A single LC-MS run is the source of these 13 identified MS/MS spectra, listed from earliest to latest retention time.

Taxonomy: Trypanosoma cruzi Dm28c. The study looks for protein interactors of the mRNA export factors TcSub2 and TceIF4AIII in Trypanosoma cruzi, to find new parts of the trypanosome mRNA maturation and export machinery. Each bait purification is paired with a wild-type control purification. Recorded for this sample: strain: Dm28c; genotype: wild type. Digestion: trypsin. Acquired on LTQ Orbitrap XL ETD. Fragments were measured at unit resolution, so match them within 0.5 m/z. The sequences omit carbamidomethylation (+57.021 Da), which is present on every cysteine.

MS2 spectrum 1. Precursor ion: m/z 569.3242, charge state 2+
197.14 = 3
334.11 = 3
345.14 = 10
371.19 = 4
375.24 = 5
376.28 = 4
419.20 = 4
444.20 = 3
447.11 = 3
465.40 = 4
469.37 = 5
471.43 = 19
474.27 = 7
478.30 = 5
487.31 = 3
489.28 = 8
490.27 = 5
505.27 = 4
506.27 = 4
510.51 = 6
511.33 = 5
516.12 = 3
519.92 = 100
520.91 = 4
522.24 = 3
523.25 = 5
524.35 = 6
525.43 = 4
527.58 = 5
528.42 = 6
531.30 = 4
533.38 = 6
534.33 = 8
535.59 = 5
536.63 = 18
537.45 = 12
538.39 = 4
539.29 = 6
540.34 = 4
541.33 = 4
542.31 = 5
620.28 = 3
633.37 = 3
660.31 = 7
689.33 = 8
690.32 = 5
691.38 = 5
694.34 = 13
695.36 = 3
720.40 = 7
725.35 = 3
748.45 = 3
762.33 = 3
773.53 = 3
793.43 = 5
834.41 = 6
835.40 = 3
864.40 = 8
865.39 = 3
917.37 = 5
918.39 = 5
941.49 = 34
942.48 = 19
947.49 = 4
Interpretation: VPPALHQFTK (99%)
Precursor mass error: -0.3 ppm
Ions assigned: 197.14 b2, 471.43 y8++, 478.30 b5, 505.27 y4-H2O, 519.92 y9++, 523.25 y4, 660.31 y5, 725.35 b7-H2O, 773.53 y6, 941.49 y8, 942.48 y8 M+1

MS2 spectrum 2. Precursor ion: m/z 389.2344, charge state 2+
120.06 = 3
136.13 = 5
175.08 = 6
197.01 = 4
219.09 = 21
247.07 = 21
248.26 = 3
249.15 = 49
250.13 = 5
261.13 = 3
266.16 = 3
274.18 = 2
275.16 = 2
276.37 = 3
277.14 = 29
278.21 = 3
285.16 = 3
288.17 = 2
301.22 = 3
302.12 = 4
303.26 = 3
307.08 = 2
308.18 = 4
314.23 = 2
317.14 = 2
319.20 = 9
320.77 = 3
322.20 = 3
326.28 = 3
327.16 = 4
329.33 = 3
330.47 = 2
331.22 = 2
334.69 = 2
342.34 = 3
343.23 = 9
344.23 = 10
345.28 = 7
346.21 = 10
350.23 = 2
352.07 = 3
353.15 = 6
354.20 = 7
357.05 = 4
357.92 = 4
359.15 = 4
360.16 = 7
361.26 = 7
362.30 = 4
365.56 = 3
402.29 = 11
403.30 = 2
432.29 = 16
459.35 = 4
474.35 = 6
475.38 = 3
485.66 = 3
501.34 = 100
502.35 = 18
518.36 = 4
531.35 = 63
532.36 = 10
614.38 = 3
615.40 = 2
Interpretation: FVVLSGR (85%)
Precursor mass error: -0.3 ppm
Ions assigned: 175.08 y1, 219.09 a2, 247.07 b2, 301.22 y3-H2O, 302.12 y3-NH3, 319.20 y3, 346.21 b3, 432.29 y4, 459.35 b4, 531.35 y5, 532.36 y5 M+1

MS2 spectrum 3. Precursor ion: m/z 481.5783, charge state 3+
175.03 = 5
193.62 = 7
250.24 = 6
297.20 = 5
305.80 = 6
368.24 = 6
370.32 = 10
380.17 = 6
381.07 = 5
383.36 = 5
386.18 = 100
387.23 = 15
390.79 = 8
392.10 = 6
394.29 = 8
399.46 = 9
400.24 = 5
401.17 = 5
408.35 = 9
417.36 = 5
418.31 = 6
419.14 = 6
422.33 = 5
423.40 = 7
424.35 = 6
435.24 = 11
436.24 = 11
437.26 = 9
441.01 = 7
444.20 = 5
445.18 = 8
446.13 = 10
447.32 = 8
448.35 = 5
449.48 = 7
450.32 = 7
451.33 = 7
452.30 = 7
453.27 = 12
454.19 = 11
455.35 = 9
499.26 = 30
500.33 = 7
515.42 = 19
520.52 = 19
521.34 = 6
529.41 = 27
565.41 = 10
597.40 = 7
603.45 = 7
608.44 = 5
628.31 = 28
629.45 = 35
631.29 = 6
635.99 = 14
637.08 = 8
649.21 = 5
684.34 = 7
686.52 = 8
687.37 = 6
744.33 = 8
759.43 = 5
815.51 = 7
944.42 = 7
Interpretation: ANKPWSMELPNR (99%)
Precursor mass error: -0.4 ppm
Ions assigned: 175.03 y1, 380.17 y6++, 386.18 y3, 387.23 y3 M+1, 399.46 b7-H2O++, 408.35 b7++, 499.26 y4, 500.33 y4 M+1, 520.52 b9-H2O++, 529.41 b9++, 565.41 y9++, 597.40 b5, 628.31 y5, 629.45 y10++, 684.34 b6, 686.52 y11++, 759.43 y6, 815.51 b7, 944.42 b8

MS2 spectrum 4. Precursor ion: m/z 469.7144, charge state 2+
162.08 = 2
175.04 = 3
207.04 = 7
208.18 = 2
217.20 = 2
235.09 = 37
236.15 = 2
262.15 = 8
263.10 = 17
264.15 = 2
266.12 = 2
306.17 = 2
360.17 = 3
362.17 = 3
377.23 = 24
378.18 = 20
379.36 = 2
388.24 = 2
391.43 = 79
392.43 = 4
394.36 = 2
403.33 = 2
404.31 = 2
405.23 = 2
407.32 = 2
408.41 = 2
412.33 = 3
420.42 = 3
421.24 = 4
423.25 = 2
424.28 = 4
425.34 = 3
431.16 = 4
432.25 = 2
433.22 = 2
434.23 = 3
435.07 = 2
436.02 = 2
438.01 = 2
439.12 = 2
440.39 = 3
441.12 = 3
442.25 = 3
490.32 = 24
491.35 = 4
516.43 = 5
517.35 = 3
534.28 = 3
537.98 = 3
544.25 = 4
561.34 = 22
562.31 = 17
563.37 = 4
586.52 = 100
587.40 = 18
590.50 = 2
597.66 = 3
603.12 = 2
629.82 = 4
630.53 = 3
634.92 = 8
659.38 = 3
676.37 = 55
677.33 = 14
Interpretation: DFDALDSR (99%)
Precursor mass error: +0.1 ppm
Ions assigned: 235.09 a2, 262.15 y2, 263.10 b2, 377.23 y3, 378.18 b3, 379.36 b3 M+1, 421.24 a4, 431.16 b4-H2O, 490.32 y4, 491.35 y4 M+1, 534.28 a5, 561.34 y5, 562.31 b5, 563.37 b5 M+1, 676.37 y6, 677.33 b6

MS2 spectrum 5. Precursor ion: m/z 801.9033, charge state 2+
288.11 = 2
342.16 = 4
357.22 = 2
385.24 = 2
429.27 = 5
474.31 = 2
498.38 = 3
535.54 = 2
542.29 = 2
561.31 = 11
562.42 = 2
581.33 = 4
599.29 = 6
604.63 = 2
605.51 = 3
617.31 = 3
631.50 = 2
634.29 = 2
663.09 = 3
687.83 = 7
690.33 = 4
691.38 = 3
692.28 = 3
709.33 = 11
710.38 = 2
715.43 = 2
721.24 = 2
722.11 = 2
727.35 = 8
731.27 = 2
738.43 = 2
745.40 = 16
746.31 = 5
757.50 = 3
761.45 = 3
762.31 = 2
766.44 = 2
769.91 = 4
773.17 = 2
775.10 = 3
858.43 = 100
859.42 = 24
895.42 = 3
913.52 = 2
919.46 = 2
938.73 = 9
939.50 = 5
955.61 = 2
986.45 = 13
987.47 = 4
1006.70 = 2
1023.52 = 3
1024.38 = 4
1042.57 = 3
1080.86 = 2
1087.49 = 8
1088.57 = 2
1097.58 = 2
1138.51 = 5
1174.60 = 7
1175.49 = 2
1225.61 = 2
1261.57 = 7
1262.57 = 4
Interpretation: DLLSSTQPAESGEIR (99%)
Precursor mass error: +1.5 ppm
Ions assigned: 342.16 b3, 429.27 b4, 474.31 y4, 498.38 b5-H2O, 561.31 y5, 562.42 y5 M+1, 599.29 b6-H2O, 617.31 b6, 631.50 y12++, 687.83 y13++, 690.33 y6, 727.35 b7-H2O, 745.40 b7, 746.31 b7 M+1, 761.45 y7, 858.43 y8, 859.42 y8 M+1, 895.42 b9-H2O, 986.45 y9, 987.47 y9 M+1, 1042.57 b10, 1087.49 y10, 1088.57 y10 M+1, 1174.60 y11, 1175.49 y11 M+1, 1261.57 y12, 1262.57 y12 M+1

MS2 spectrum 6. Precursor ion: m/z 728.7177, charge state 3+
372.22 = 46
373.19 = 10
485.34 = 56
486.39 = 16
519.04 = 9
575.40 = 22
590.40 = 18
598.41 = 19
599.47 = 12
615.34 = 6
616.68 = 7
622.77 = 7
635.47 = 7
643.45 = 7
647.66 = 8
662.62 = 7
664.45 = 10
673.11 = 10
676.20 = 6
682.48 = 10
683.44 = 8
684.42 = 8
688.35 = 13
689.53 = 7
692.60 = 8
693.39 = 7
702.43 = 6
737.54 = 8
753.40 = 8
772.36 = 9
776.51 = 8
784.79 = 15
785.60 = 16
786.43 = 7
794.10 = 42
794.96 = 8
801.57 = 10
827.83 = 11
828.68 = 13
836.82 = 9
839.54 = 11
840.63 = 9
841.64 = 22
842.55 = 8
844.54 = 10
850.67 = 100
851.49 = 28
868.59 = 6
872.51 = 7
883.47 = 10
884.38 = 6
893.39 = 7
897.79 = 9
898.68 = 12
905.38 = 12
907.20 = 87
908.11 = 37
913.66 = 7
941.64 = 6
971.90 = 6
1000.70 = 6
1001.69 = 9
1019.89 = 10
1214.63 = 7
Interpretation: ELESAGGKSEDEIQLLIPQK (99%)
Precursor mass error: -0.4 ppm
Ions assigned: 372.22 y3 or b3, 485.34 y4, 486.39 y4 M+1, 598.41 y5, 664.45 b13-H2O++, 737.54 b14++, 772.36 b8, 794.10 b15++, 827.83 y15++, 839.54 y7, 841.64 b16-H2O++, 850.67 b16++, 907.20 y17++ or b17++, 1214.63 b12-H2O

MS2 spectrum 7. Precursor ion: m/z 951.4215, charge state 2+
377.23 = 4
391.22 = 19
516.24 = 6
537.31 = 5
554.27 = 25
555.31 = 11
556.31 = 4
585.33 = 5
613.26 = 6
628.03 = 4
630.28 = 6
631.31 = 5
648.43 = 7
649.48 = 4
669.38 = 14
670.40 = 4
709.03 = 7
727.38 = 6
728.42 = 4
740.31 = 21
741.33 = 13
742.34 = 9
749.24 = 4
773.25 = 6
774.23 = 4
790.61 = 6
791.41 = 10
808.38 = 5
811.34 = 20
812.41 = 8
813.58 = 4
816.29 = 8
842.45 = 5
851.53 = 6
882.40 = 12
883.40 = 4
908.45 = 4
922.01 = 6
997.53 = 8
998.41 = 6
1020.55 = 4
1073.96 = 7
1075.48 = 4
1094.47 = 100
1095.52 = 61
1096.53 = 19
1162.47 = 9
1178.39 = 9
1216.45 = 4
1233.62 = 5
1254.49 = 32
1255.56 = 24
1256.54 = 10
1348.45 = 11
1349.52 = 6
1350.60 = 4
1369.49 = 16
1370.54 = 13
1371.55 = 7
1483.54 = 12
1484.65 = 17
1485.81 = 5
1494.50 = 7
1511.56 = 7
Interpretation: LSAFNDCPDAAADYPFK (99%)
Precursor mass error: -0.9 ppm
Ions assigned: 391.22 y3, 516.24 b5-NH3, 537.31 y4-NH3, 554.27 y4, 555.31 y4 M+1, 630.28 b6-H2O, 669.38 y5, 670.40 y5 M+1, 740.31 y6, 808.38 b7, 811.34 y7, 812.41 y7 M+1, 851.53 y15++, 882.40 y8, 883.40 y8 M+1, 997.53 y9, 998.41 y9 M+1, 1094.47 y10, 1095.52 y10 M+1, 1162.47 b11, 1216.45 b12-NH3, 1233.62 b12, 1254.49 y11, 1255.56 y11 M+1, 1348.45 b13, 1349.52 b13 M+1, 1369.49 y12, 1370.54 y12 M+1, 1483.54 y13, 1494.50 b14-NH3, 1511.56 b14

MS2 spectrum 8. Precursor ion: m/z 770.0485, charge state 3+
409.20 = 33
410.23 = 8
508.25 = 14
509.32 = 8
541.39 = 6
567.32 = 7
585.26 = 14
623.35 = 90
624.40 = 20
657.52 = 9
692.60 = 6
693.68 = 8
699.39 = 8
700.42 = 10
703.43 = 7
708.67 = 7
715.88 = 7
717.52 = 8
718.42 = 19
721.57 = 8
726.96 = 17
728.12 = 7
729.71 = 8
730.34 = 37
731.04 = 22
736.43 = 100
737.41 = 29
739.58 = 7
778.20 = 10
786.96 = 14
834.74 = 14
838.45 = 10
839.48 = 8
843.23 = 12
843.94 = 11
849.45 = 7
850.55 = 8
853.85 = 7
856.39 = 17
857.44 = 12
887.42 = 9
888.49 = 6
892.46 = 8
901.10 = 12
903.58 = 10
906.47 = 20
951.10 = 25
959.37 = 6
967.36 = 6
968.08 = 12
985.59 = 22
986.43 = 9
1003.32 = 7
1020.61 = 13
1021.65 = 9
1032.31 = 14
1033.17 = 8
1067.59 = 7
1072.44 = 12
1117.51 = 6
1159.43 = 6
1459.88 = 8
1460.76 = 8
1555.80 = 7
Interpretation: LTAGLEDGVESSENGLLDVYAR (99%)
Precursor mass error: +0.3 ppm
Ions assigned: 409.20 y3, 410.23 y3 M+1, 508.25 y4, 567.32 b6-H2O, 585.26 b6, 623.35 y5, 624.40 y5 M+1, 700.42 b7, 726.96 y13++, 730.34 b15++, 736.43 y6, 737.41 y6 M+1, 786.96 b16++, 838.45 b9-H2O, 843.23 b17++, 849.45 y7, 856.39 b9, 857.44 b9 M+1, 901.10 b18++, 906.47 y8, 967.36 b10-H2O, 985.59 b10, 986.43 b10 M+1, 1020.61 y9, 1021.65 y9 M+1, 1032.31 b20++, 1067.59 b21++, 1072.44 b11, 1159.43 b12

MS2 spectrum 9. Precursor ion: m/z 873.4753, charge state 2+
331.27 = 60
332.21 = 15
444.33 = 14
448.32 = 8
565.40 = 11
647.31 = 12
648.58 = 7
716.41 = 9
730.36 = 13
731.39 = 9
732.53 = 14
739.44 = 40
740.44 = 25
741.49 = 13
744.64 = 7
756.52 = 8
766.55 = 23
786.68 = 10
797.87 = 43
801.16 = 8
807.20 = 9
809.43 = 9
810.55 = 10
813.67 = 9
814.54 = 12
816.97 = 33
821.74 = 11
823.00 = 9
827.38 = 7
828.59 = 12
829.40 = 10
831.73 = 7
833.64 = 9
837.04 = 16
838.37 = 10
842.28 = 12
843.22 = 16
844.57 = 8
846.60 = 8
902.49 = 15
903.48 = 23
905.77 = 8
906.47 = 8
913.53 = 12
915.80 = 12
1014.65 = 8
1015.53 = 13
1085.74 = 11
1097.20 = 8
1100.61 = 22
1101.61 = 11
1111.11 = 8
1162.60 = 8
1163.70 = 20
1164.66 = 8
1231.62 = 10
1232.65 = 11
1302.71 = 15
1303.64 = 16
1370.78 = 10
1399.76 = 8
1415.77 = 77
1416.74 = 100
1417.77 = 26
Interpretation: NYVVANAVESALAIPSK (90%)
Precursor mass error: +0.1 ppm
Ions assigned: 331.27 y3, 444.33 y4, 448.32 a4, 732.53 b7, 814.54 b8-NH3, 1014.65 y10, 1085.74 y11, 1100.61 b11-H2O, 1231.62 b12, 1302.71 b13, 1303.64 b13 M+1, 1415.77 b14

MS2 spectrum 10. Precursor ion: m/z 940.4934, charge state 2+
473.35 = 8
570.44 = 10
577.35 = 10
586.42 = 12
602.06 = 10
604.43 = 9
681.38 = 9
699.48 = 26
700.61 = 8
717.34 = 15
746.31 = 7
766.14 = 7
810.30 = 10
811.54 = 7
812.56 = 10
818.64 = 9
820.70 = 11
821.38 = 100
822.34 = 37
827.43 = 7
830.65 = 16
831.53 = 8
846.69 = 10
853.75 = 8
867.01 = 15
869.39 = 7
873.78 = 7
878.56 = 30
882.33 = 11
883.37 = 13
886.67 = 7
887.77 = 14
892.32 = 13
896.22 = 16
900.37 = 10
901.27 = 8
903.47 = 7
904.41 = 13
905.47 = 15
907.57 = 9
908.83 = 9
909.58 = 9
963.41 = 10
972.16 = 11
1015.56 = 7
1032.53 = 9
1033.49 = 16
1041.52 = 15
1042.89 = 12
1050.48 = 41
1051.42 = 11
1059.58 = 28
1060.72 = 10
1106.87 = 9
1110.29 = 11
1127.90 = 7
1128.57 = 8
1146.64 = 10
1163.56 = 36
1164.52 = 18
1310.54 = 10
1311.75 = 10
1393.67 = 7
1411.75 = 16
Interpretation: EIIITFLQTPFSGEER (90%)
Precursor mass error: -0.3 ppm
Ions assigned: 570.44 b5, 577.35 y5, 699.48 b6-H2O, 700.61 b6-H2O M+1, 717.34 b6, 812.56 b7-H2O, 821.38 y7, 822.34 y7 M+1, 904.41 y8-H2O, 1033.49 y9-NH3, 1041.52 b9-H2O, 1050.48 y9, 1051.42 y9 M+1, 1059.58 b9, 1060.72 b9 M+1, 1163.56 y10, 1164.52 y10 M+1, 1310.54 y11, 1393.67 y12-H2O, 1411.75 y12

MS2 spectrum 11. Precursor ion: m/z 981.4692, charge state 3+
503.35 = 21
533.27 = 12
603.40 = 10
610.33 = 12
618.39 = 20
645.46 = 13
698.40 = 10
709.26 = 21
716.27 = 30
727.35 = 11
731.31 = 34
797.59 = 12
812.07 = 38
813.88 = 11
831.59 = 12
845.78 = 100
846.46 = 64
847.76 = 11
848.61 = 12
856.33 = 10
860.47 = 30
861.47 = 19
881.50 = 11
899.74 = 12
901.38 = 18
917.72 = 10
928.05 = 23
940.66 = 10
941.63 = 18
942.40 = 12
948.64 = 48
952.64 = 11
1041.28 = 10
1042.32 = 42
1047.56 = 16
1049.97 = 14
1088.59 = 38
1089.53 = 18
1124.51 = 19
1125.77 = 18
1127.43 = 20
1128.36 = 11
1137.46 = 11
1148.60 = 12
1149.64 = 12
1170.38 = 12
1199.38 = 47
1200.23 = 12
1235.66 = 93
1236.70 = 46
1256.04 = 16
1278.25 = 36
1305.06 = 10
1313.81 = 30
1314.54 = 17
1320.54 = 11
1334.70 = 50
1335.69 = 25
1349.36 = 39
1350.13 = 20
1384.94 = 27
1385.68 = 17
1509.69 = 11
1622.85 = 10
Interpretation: FPGTNTFLVFGEAQLGDTAMEAQEAAAR (90%)
Precursor mass error: -2.0 ppm
Ions assigned: 618.39 b6, 645.46 y6, 698.40 y7-H2O, 716.27 y7, 812.07 b15++, 831.59 b16-H2O++, 845.78 y8, 860.47 b8-H2O, 861.47 b8-H2O M+1, 881.50 y17++, 948.64 b18++, 1047.56 y10, 1049.97 b20++, 1124.51 b10, 1148.60 y11, 1278.25 b24++, 1313.81 b25++, 1320.54 y13, 1349.36 b26++, 1384.94 b27++, 1509.69 b14, 1622.85 b15

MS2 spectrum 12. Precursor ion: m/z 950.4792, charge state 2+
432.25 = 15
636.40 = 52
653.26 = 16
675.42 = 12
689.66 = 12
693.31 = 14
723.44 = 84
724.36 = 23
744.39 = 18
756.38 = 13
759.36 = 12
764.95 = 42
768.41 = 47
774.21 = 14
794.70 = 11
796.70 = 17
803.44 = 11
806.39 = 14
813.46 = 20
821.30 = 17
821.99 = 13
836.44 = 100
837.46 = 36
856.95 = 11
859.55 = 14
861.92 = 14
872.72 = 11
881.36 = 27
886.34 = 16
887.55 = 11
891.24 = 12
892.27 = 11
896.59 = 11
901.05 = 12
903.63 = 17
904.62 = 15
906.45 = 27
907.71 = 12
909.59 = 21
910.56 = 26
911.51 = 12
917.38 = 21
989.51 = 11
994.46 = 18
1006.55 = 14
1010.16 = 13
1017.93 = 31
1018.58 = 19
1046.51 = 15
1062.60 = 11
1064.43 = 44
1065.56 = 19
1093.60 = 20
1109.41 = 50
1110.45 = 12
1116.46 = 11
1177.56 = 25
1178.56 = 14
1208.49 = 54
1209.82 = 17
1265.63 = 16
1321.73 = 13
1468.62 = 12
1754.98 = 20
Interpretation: (pyro)-QFIGGSSM(ox)SAVLSGFSVVK (99%)
Precursor mass error: -0.5 ppm
Ions assigned: 432.25 y4, 636.40 y6, 723.44 y7, 724.36 y7 M+1, 764.95 y16++, 836.44 y8, 837.46 y8 M+1, 1006.55 y10, 1046.51 b11-H2O, 1064.43 b11, 1065.56 b11 M+1, 1093.60 y11, 1177.56 b12, 1178.56 b12 M+1, 1321.73 b14, 1468.62 b15

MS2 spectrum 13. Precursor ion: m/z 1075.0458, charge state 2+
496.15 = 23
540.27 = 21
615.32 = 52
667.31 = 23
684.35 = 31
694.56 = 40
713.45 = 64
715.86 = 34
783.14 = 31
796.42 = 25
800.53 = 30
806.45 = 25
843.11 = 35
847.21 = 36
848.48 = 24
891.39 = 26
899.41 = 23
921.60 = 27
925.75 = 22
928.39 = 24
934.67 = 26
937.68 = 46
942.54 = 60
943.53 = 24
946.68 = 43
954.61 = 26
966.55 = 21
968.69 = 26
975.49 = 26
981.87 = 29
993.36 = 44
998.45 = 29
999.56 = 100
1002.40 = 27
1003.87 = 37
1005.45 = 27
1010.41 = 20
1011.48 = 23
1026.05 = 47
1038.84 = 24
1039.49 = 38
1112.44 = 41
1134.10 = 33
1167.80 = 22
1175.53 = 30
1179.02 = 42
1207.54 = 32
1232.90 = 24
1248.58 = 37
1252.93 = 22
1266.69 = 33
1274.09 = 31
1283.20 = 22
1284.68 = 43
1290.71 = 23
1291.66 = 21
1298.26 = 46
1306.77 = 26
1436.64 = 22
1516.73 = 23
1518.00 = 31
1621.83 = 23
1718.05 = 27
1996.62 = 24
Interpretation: (ac)-MDVNLSYGDLGTQPLASVVK (90%)
Precursor mass error: -0.1 ppm
Ions assigned: 615.32 b5, 684.35 b6-H2O, 713.45 y7, 942.54 y9, 943.53 y9 M+1, 999.56 y10, 1207.54 b11, 1284.68 y13, 1436.64 b13, 1516.73 b14-NH3 or y15-H2O